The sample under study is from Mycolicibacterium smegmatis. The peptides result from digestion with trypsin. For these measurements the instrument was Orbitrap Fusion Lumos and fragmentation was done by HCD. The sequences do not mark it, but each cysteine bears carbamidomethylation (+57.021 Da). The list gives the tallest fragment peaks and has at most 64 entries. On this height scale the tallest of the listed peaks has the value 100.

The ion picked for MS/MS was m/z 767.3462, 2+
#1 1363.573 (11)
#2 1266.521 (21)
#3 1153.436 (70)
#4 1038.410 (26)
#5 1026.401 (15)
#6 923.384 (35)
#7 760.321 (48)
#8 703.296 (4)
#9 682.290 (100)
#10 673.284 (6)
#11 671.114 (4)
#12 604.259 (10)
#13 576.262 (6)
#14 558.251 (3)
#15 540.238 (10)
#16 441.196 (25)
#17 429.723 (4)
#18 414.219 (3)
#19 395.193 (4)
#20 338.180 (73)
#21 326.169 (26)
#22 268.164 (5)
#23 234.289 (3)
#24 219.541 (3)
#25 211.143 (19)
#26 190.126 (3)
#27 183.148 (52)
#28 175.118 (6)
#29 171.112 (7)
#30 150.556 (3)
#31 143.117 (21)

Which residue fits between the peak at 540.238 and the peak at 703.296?
A gap of 163.058 fits tyrosine (Y), residue mass 163.063.

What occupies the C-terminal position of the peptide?
Arginine, i.e. R.

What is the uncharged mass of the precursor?
1532.678 Da; that is (m/z − 1.00728) times 2.

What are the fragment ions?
{"a2": 143.12, "b2": 171.11, "y1": 175.12, "int(PL-CO)": 183.15, "int(PL)": 211.14, "b3": 268.16, "int(PLD)": 326.17, "y2": 338.18, "int(PLDD)": 441.20, "y4": 540.24, "int(PLDDY)": 604.26, "y11-H2O++": 673.28, "y11++": 682.29, "y5": 703.30, "y6": 760.32, "y7": 923.38, "y8": 1038.41, "y9": 1153.44, "y10": 1266.52, "y11": 1363.57}

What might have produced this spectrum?
AVPLDDYGYSDYR - 0.99

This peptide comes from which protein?
DNA-directed RNA polymerase subunit beta' (rpoC, A0QS66), residues 1305 to 1317.

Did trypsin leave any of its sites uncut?
There are none.